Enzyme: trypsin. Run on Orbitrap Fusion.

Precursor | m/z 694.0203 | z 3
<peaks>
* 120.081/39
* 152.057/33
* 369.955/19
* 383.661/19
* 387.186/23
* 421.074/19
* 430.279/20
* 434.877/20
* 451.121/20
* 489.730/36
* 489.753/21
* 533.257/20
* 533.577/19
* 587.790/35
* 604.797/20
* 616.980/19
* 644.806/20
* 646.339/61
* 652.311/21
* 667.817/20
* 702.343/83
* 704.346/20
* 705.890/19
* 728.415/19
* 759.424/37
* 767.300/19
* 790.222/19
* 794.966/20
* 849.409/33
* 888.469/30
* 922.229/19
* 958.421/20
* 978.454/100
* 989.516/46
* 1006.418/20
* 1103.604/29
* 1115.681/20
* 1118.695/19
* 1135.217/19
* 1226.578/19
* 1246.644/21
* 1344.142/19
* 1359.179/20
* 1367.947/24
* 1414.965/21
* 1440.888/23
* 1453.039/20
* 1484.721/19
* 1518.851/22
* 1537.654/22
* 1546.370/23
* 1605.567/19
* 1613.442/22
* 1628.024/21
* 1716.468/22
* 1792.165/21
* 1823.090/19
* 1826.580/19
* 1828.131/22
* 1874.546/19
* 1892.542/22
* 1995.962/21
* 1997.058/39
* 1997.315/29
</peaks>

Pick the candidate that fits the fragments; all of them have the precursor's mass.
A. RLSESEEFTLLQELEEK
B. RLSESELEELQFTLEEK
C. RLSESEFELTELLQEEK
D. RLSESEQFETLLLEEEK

C, that is, RLSESEFELTELLQEEK. Tally of matched b and y ions: 4 for A, 1 for B, 9 for C and 2 for D.

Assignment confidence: 99%
Ion assignments: 533.257: y(4) | 646.339: y(5) | 759.424: y(6) | 888.469: y(7) | 989.516: y(8) | 702.343: b(6) | 849.409: b(7) | 978.454: b(8) | 489.730: b(8)^2 | 387.186: y(3)-H2O | 587.790: b(10)-H2O^2 | 652.311: b(11)-H2O^2 | 120.081: imm. F